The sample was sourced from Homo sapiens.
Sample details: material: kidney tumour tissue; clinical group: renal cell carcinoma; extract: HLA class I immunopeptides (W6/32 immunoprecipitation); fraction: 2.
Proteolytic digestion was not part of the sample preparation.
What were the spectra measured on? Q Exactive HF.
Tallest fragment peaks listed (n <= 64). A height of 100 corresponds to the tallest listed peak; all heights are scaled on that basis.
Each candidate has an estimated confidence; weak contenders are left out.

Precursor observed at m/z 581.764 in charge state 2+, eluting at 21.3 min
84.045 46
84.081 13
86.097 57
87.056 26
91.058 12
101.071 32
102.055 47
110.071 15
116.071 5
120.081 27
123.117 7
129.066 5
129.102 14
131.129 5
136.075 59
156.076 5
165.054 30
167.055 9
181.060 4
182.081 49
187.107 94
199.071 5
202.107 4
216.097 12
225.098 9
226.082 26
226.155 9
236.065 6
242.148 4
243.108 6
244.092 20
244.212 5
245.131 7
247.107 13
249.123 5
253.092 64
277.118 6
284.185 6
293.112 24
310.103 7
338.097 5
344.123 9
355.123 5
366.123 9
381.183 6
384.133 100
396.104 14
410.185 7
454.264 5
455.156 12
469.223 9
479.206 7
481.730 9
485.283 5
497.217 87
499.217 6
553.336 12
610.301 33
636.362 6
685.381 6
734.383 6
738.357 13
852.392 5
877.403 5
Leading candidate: DHMIIQNEY - fair; DHMLIQNEY - speculative
Precursor neutral mass: 1161.513 Da
Annotated peaks (best match):
182.081,y1
253.092,b2
384.133,b3
497.217,b4
610.301,b5
738.357,b6
293.112,y2-H2O
366.123,b3-H2O
479.206,b4-H2O
225.098,a2
469.223,a4
216.097,int(NE-CO)
226.082,int(NE-H2O)
242.148,int(IQ)
243.108,int(QN)
244.092,int(NE)
245.131,int(MI)
84.045,immonium E-H2O
86.097,immonium L/I
87.056,immonium N
101.071,immonium Q
102.055,immonium E
110.071,immonium H
136.075,immonium Y